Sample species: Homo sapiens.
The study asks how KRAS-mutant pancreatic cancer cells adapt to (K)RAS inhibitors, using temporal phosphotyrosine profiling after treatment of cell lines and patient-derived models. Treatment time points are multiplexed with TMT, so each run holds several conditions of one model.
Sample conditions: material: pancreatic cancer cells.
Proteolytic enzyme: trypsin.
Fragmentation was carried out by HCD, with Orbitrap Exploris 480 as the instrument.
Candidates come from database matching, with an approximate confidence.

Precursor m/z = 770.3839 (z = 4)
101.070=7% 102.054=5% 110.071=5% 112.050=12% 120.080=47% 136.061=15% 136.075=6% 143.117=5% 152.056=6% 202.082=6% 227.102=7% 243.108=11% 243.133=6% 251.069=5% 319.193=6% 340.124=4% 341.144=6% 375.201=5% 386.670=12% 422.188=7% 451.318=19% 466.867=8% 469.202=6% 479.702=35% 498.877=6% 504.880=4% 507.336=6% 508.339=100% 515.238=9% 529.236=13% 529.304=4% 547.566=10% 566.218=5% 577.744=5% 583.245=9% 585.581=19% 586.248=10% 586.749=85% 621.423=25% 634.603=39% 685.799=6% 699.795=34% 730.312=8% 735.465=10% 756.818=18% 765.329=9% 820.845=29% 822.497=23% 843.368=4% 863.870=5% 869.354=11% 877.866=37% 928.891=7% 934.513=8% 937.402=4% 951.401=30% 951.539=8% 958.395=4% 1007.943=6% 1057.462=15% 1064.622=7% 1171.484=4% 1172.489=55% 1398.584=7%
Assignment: (tmtpro)-SHY(ph)ADVDPENQNFLLESNLGK(tmtpro)
Confidence: 0.99
Modified residues: a TMTpro tag on the N-terminus, phosphorylation on Y3 and a TMTpro tag on K21
Intensity explained: 79%
Backbone bonds with an ion: 18 of 20
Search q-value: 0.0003
Protein match: Sodium-coupled neutral amino acid symporter 2 (SLC38A2, Q96QD8)
Taxon: Homo sapiens
Assigned peaks: [(451.318, "y1+ +K(tmtpro)"), (508.339, "y2+ +G"), (621.423, "y3+ +L"), (735.465, "y4+ +N"), (822.497, "y5+ +S"), (951.539, "y6+ +E"), (1064.622, "y7+ +L"), (529.304, "b2+ +(tmtpro)-SH"), (386.670, "b3++ +Y(ph)"), (843.368, "b4+ +A"), (422.188, "b4++"), (958.395, "b5+ +D"), (479.702, "b5++"), (1057.462, "b6+ +V"), (529.236, "b6++"), (1172.489, "b7+ +D"), (586.749, "b7++"), (1398.584, "b9+ +PE"), (699.795, "b9++"), (756.818, "b10++ +N"), (820.845, "b11++ +Q"), (877.866, "b12++ +N"), (951.401, "b13++ +F"), (1007.943, "b14++ +L"), (934.513, "y6-NH3+"), (577.744, "b7-H2O++"), (869.354, "b12-NH3++"), (202.082, "internal SN"), (227.102, "internal PE"), (243.108, "internal NQ"), (243.133, "internal LE"), (341.144, "internal PEN"), (375.201, "internal NFL"), (469.202, "internal PENQ"), (583.245, "internal PENQN"), (730.312, "internal PENQNF"), (101.070, "Imm-Q"), (102.054, "Imm-E"), (110.071, "Imm-H"), (120.080, "Imm-F"), (136.075, "Imm-Y")]